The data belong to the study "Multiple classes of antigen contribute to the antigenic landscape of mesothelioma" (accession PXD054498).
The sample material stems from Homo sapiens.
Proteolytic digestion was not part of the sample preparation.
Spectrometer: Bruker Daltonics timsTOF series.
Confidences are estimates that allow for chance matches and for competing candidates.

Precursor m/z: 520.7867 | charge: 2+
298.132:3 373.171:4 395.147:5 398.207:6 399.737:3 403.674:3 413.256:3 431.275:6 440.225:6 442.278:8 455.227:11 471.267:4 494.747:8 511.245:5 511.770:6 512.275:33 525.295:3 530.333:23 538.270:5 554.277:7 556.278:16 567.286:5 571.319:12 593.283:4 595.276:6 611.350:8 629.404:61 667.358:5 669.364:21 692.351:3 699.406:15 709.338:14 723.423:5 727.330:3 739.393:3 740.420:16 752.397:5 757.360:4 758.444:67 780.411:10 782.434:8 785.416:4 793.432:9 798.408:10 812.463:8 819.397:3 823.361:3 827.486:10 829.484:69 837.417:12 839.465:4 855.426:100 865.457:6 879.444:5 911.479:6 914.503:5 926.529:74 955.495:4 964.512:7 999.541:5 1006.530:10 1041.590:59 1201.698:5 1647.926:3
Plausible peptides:
- NPAEVIREL, 0.99
Calculated mass: 1039.5662 Da
Cleavages seen: 7 of 8
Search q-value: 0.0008
Protein's organism: Homo sapiens
Observed mass: 1039.559 Da
Stretches of unproven order: I6-R7
Explained peaks:
298.132 3 unassigned
373.171 4 unassigned
395.147 5 b4-NH3+
398.207 6 unassigned
399.737 3 unassigned
403.674 3 unassigned
413.256 3 unassigned
431.275 6 unassigned
440.225 6 unassigned
442.278 8 unassigned
455.227 11 b8++
471.267 4 unassigned
494.747 8 unassigned
511.245 5 b5+
511.770 6 p-H2O++
512.275 33 p-NH3++
525.295 3 unassigned
530.333 23 y4+
538.270 5 unassigned
554.277 7 unassigned
556.278 16 unassigned
567.286 5 unassigned
571.319 12 unassigned
593.283 4 unassigned
595.276 6 unassigned
611.350 8 unassigned
629.404 61 y5+
667.358 5 unassigned
669.364 21 unassigned
692.351 3 unassigned
699.406 15 unassigned
709.338 14 unassigned
723.423 5 unassigned
727.330 3 unassigned
739.393 3 unassigned
740.420 16 y6-H2O+
752.397 5 unassigned
757.360 4 unassigned
758.444 67 y6+
780.411 10 b7+
782.434 8 unassigned
785.416 4 unassigned
793.432 9 unassigned
798.408 10 unassigned
812.463 8 y7-NH3+
819.397 3 unassigned
823.361 3 unassigned
827.486 10 unassigned
829.484 69 y7+
837.417 12 unassigned
839.465 4 unassigned
855.426 100 unassigned
865.457 6 unassigned
879.444 5 unassigned
911.479 6 unassigned
914.503 5 unassigned
926.529 74 y8+
955.495 4 unassigned
964.512 7 unassigned
999.541 5 unassigned
1006.530 10 unassigned
1041.590 59 unassigned
1201.698 5 unassigned
1647.926 3 unassigned
Likely co-fragmented peptide: SVGEITGHNK (2+), giving 373.171 is b4+ | 556.278 is y5+ | 669.364 is y6+ | 798.408 is y7+ | 855.426 is y8+